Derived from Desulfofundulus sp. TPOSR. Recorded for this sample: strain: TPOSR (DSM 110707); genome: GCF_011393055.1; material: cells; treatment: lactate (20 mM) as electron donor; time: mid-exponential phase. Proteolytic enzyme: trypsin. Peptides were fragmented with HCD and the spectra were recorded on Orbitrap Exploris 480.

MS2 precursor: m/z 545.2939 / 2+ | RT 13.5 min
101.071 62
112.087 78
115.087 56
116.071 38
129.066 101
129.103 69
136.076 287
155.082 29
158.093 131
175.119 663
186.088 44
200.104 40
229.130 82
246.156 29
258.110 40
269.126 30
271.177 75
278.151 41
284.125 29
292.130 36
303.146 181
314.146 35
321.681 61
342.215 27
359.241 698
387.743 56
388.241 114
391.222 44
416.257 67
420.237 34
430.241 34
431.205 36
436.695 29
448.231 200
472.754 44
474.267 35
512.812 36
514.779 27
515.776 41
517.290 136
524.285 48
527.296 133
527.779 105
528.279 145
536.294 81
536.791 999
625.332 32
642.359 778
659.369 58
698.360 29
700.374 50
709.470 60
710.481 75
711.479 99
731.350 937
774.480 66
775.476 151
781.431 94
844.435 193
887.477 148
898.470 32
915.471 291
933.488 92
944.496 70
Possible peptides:
* GAYRPADLAR: 99%
Elemental formula: C47H76N16O14
Calculated monoisotopic mass: 1088.5727 Da
Protein: Glutamate synthase domain-containing protein 2 (SAMN02745219_02632, A0A1M6JKA8)
Residues: 305-314
Neutral mass: 1088.573 Da
Specificity: one end was not made by the enzyme
Assigned peaks:
b7	731.350
y6	642.359
y3	359.241
y1	175.119
b9	915.471
Y immonium	136.076
b4	448.231
b8	844.435
a9	887.477
y5-NH3	528.279
y5-H2O	527.296
y1-NH3	158.093
b2	129.066
y7-NH3	781.431
y2-NH3	229.130
precursor-H2O(2+)	536.294
R-NH3 immonium	112.087
y8-NH3	944.496
a2	101.071
y6(2+)	321.681
y7-NH3(2+)	391.222
y8-NH3(2+)	472.754
b3	292.130
b4-NH3	431.205
y4	474.267
a4	420.237
y6-NH3	625.332
int PAD	284.125
y2	246.156
y3-NH3	342.215